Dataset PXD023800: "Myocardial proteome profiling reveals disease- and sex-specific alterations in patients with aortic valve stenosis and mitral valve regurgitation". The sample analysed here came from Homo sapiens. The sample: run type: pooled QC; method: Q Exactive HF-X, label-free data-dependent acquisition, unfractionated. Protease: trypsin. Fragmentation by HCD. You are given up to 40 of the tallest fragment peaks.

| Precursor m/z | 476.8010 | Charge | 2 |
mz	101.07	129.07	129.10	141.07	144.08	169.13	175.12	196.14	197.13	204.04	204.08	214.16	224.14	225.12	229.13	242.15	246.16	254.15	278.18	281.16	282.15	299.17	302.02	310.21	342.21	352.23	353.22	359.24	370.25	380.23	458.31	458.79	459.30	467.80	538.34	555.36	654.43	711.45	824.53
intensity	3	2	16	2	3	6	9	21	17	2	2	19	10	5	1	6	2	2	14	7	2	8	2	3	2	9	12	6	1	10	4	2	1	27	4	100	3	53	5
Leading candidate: QLGVPVIAR
Confidence: 0.99
Alternative assignments: none found
Mods: none
Formula: C43H77N13O11
Error: +0.9 ppm
Matched intensity: 84%
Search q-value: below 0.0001
Order not shown by the fragments: none
Fragment matches: 101.07 is a1, 169.13 is int(VP-CO), 175.12 is y1, 197.13 is int(VP), 214.16 is a2, 224.14 is b2-H2O, 225.12 is b2-NH3, 229.13 is y2-NH3, 242.15 is b2, 246.16 is y2, 254.15 is int(GVP), 278.18 is y5++, 281.16 is b3-H2O, 282.15 is b3-NH3, 299.17 is b3, 310.21 is int(PVI), 342.21 is y3-NH3, 353.22 is int(GVPV), 359.24 is y3, 380.23 is b4-H2O, 458.31 is y4, 467.80 is precursor-H2O++, 538.34 is y5-NH3, 555.36 is y5, 654.43 is y6, 711.45 is y7, 824.53 is y8